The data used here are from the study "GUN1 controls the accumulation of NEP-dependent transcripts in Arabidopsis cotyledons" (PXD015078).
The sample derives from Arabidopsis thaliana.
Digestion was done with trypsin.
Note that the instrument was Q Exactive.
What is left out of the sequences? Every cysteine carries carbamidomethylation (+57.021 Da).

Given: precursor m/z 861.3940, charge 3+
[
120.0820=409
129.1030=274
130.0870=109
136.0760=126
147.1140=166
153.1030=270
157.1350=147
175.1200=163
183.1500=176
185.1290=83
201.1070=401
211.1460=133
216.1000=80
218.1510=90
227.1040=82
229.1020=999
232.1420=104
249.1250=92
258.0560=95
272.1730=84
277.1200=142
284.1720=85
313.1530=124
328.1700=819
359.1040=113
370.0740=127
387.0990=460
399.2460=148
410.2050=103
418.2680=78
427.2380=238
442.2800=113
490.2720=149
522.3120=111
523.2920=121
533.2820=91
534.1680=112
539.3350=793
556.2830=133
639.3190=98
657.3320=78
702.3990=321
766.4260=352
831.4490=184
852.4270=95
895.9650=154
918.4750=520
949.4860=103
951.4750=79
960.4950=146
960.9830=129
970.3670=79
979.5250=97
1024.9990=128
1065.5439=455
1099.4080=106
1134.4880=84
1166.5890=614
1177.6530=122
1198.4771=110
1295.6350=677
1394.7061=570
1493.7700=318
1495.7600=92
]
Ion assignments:
b(3): 387.10
imm(F): 120.08
y(13)++: 766.43
y(1)-H2O: 129.10
y(1): 147.11
y(16)++: 895.97
y(17)++: 960.50
y(18)++: 1025.00
b(3)-NH3: 370.07
imm(Y): 136.08
y(10): 1177.65
a(3): 359.10
b(4): 534.17
y(1)-NH3: 130.09
b(2): 258.06
y(2): 218.15
y(17)-H2O++: 951.48
y(4): 418.27
Matches:
1) CN[Ammonia-loss]EFEESGDPEKHYQALFSLAK (0.75)